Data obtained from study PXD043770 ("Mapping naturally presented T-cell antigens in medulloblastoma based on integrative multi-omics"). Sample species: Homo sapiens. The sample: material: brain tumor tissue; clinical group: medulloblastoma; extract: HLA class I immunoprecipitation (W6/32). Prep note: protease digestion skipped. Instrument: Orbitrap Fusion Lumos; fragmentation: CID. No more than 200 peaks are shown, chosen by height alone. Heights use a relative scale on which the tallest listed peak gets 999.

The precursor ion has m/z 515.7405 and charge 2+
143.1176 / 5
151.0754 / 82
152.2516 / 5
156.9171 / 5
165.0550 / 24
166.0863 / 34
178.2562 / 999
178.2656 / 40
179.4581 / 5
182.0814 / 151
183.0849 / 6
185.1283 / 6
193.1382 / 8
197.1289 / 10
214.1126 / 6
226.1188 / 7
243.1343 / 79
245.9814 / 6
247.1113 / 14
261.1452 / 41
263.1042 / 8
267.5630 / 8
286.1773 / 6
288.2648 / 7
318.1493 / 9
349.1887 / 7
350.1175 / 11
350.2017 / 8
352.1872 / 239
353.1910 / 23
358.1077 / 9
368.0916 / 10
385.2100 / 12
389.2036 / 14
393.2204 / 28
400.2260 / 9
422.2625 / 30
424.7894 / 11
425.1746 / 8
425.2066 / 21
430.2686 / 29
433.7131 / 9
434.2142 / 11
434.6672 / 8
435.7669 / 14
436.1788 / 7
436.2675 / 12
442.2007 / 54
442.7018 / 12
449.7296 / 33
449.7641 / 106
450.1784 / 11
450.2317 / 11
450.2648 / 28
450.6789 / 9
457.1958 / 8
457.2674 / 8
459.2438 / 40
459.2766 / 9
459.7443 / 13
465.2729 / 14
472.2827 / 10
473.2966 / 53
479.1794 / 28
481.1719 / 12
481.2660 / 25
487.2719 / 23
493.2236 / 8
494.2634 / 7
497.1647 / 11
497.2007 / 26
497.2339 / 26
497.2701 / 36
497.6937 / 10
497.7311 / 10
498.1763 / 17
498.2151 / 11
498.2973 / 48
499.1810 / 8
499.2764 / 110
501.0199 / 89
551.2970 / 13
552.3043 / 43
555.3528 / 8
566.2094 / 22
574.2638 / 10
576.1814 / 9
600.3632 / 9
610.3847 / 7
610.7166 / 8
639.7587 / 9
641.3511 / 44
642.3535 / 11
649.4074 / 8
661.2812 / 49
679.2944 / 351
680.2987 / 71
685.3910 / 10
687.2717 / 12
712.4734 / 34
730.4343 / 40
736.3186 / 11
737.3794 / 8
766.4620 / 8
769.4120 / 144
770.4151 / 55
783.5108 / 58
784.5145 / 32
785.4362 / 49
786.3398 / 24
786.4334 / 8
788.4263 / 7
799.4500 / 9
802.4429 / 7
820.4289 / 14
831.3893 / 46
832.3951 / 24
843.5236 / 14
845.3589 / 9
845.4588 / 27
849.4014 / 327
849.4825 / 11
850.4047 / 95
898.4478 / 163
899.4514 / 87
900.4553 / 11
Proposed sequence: FDSESIGIY (confidence 99%)
Modifications: none
Formula: C47H67N9O17
Monoisotopic mass: 1029.4655 Da
Precursor mass error: +0.9 ppm
Explained intensity: 30%
Bonds covered: 6 of 8
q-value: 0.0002
Observed mass: 1029.466 Da
Peak identities: [(182.0814, "y1 +Y"), (352.1872, "y3 +GI"), (465.2729, "y4 +I"), (552.3043, "y5 +S"), (263.1042, "b2 +FD"), (479.1794, "b4 +SE"), (566.2094, "b5 +S"), (679.2944, "b6 +I"), (736.3186, "b7 +G"), (849.4014, "b8 +I"), (661.2812, "b6-H2O"), (831.3893, "b8-H2O"), (183.0849, "y1 iso1"), (353.1910, "y3 iso1"), (680.2987, "b6 iso1"), (832.3951, "b8-H2O iso1"), (850.4047, "b8 iso1")]